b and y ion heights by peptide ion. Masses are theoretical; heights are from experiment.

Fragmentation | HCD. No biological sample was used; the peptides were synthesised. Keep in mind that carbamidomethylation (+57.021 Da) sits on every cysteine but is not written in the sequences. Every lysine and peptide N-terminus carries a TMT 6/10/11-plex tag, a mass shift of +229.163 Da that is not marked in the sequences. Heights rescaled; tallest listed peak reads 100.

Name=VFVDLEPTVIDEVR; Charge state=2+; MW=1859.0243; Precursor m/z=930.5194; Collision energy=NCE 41
M/Z | norm. int. | ion
175.119 | 100 | y1
274.187 | 71 | y2
329.239 | 86 | b1
403.230 | 67 | y3
476.307 | 46 | b2
518.257 | 8 | y4
575.375 | 15 | b3
631.341 | 5 | y5
690.402 | 83 | b4
730.409 | 10 | y6
803.486 | 22 | b5
928.510 | 42 | y8
932.529 | 36 | b6
1130.630 | 4 | b8
1170.636 | 26 | y10
1285.663 | 6 | y11
1384.732 | 7 | y12
1531.800 | 4 | y13
$$$$

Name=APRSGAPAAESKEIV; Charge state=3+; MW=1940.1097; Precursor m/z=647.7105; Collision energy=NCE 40
M/Z | norm. int. | ion
118.086 | 10 | y1
231.170 | 26 | y2
277.684 | 38 | b3++
301.207 | 100 | b1
321.200 | 10 | b4++
349.711 | 28 | b5++
385.230 | 38 | b6++
433.756 | 38 | b7++
469.274 | 51 | b8++
504.793 | 54 | b9++
554.361 | 8 | b3
569.314 | 95 | b10++
586.840 | 10 | y9++
612.830 | 33 | b11++
698.415 | 13 | b5
717.471 | 33 | y4
769.452 | 38 | b6
791.459 | 10 | b12++
804.503 | 80 | y5
820.962 | 56 | y14++
855.981 | 21 | b13++
933.545 | 38 | y6
937.542 | 18 | b8
1004.583 | 38 | y7
1008.579 | 18 | b9
1075.620 | 26 | y8
1137.621 | 21 | b10
1172.672 | 33 | y9
1224.653 | 18 | b11
$$$$

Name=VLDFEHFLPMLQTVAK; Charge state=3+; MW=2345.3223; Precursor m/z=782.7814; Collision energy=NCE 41
M/Z | norm. int. | ion
329.239 | 11 | b1
376.276 | 24 | y1
442.323 | 7 | b2
447.313 | 34 | y2
485.763 | 65 | b6++
546.381 | 16 | y3
557.350 | 47 | b3
559.298 | 10 | b7++
615.840 | 3 | b8++
647.429 | 22 | y4
704.418 | 22 | b4
775.488 | 11 | y5
833.461 | 100 | b5
888.572 | 7 | y6
970.520 | 15 | b6
1019.612 | 3 | y7
1116.665 | 9 | y8
$$$$

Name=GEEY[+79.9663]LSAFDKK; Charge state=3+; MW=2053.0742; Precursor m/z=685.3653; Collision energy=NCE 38
M/Z | norm. int. | ion
287.192 | 10 | b1
367.270 | 100 | y2++
376.276 | 21 | y1
416.234 | 14 | b2
424.784 | 11 | y3++
498.318 | 15 | y4++
533.837 | 11 | y5++
545.277 | 13 | b3
577.353 | 6 | y6++
633.895 | 4 | y7++
733.534 | 7 | y2
755.410 | 3 | y8++
788.307 | 7 | b4
819.931 | 1 | y9++
839.910 | 4 | b10++
848.561 | 3 | y3
988.423 | 3 | b6
995.629 | 3 | y4
1059.460 | 2 | b7
1066.666 | 2 | y5
1153.698 | 3 | y6
1206.528 | 1 | b8
1321.555 | 11 | b9
$$$$

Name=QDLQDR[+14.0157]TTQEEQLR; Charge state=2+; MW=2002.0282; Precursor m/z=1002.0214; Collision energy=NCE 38
M/Z | norm. int. | ion
175.119 | 61 | y1
288.203 | 8 | y2
358.229 | 20 | b1
416.262 | 27 | y3
473.256 | 56 | b2
545.304 | 28 | y4
586.340 | 18 | b3
587.812 | 39 | y9++
674.347 | 6 | y5
714.398 | 18 | b4
729.873 | 7 | b10++
765.897 | 100 | y12++
794.394 | 13 | b11++
802.405 | 10 | y6
823.411 | 14 | y13++
829.425 | 56 | b5
858.424 | 23 | b12++
903.453 | 13 | y7
914.966 | 17 | b13++
1004.501 | 12 | y8
1100.590 | 10 | b7
1174.617 | 12 | y9
1458.739 | 9 | b10
$$$$

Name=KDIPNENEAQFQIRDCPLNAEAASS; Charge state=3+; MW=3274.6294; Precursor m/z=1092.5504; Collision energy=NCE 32
M/Z | norm. int. | ion
193.082 | 32 | y2
264.119 | 6 | y3
335.156 | 6 | y4
351.731 | 98 | b2++
408.273 | 45 | b3++
456.800 | 4 | b4++
464.199 | 6 | y5
513.821 | 15 | b5++
578.342 | 34 | b6++
587.428 | 9 | b1
635.364 | 36 | b7++
699.885 | 87 | b8++
702.455 | 53 | b2
735.404 | 83 | b9++
799.433 | 100 | b10++
815.539 | 43 | b3
859.416 | 9 | y9
872.967 | 43 | b11++
936.996 | 43 | b12++
993.538 | 17 | b13++
1026.635 | 6 | b5
1071.589 | 15 | b14++
1129.103 | 34 | b15++
1155.677 | 9 | b6
1209.118 | 32 | b16++
1290.574 | 11 | y12
1314.186 | 34 | b18++
1371.208 | 34 | b19++
1406.726 | 15 | b20++
1471.248 | 15 | b21++
1678.785 | 6 | y15
$$$$

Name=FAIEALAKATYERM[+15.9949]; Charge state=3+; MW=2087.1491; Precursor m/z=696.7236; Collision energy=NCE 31
M/Z | norm. int. | ion
651.913 | 100 | b8++
687.431 | 100 | b9++
690.402 | 100 | b4
737.955 | 50 | b10++
884.008 | 50 | b12++
$$$$